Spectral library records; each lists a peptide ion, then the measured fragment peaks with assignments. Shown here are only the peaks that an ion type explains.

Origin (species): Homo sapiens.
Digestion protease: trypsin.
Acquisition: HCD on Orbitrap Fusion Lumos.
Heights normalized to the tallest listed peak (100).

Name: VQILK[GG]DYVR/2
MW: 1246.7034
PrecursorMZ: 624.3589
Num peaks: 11
136.075 6 imm. Y
175.118 8 y1
211.106 13 b2-NH3
228.134 50 b2
341.219 12 b3
437.248 7 y3
552.277 14 y4
566.313 7 y8-NH3^2
794.418 37 y5
907.503 54 y6
1020.584 100 y7
Posterior probability: 99%

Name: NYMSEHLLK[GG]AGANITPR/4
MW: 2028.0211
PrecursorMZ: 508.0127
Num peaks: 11
175.118 26 y1
250.119 75 a2
255.146 11 y2-NH3
272.172 70 y2
373.220 100 y3
486.305 57 y4
600.347 59 y5
671.384 30 y6
728.401 56 y7
799.444 50 y8
1041.567 14 y9
Posterior probability: 99%